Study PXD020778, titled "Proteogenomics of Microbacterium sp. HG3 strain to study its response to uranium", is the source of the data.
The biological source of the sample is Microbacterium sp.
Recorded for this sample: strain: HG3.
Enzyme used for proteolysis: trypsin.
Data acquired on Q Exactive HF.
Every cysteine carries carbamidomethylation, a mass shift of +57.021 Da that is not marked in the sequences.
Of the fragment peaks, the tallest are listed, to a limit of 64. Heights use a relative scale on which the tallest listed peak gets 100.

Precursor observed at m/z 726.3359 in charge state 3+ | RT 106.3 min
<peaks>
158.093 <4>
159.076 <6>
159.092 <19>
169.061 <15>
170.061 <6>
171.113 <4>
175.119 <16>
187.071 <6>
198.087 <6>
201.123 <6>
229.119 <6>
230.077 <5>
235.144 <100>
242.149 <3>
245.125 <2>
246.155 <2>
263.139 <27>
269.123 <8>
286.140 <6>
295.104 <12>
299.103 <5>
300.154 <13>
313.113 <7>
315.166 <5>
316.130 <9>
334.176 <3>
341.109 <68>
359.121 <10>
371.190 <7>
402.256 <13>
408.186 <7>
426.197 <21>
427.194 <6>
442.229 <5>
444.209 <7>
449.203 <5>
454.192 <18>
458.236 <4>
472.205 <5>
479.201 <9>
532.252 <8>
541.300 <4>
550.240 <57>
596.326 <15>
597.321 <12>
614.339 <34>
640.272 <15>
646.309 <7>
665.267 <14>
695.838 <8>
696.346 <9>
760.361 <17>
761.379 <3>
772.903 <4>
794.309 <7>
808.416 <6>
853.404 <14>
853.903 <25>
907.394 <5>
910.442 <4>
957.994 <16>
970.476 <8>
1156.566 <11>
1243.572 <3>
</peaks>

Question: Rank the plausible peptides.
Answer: {"EGGDLWEVLDRLEDAGCSR": 0.99}

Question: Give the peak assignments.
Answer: b4-H2O 341.109, y5 550.240, y14 2+ isotope 853.903, imm. W 159.092, y13 2+ 760.361, y1 175.119, b6-H2O 640.272, b2-H2O 169.061, y14 2+ 853.404, y6 665.267, b4 359.121, y4 479.201, int. WE 316.130, y12 2+ isotope 696.346, y12 2+ 695.838, y9 2+ 532.252, y7 794.309, a5 444.209, y11 2+ 646.309, b2 187.071, int. DL 229.119, a2 159.076, int. GDL 286.140, int. DL-CO 201.123, int. GGD 230.077, y8 907.394, b5 472.205, y1-NH3 158.093, y2-NH3 245.125
Probably co-isolated: YVADLAAVLTEVAMDPDRAR (3+, m/z 726.04): y2 246.155, b2 263.139, b3 334.176, y3 402.256, b4 449.203, y5 614.339